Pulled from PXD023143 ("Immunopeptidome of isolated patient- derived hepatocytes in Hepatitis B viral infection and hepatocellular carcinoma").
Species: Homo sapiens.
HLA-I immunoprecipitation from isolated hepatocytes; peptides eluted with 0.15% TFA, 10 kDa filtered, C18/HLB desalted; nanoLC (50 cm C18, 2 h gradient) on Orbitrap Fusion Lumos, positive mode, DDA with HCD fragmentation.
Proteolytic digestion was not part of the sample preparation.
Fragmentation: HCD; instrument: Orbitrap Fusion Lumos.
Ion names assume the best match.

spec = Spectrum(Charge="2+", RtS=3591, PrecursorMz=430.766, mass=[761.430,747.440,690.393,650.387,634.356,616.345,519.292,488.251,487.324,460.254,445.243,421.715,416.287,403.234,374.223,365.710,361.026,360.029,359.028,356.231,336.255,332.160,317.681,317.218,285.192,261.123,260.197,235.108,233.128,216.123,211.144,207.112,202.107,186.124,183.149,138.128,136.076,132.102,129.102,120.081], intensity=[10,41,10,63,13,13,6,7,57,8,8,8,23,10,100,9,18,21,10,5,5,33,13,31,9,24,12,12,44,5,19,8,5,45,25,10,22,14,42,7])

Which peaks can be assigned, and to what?
y1 +L = 132.102, y2 +K = 260.197, y3 +G = 317.218, y4 +V = 416.287, y5 +A = 487.324, y6 +Y = 650.387, y7 +P = 747.440, y7²⁺ = 374.223, b2 +LP = 211.144, b4 +YA = 445.243, y7-NH3²⁺ = 365.710, a2 = 183.149, internal GK = 186.124, internal YA-CO = 207.112, internal PY-CO = 233.128, internal YA = 235.108, internal PY = 261.123, internal VGK = 285.192, internal PYA = 332.160, internal AVGK = 356.231, internal PYAVG = 488.251, internal PYAVGK = 616.345, immonium Y = 136.076

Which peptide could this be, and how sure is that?
LPYAVGKL
Assignment confidence: 99%

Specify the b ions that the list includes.
b2 and b4.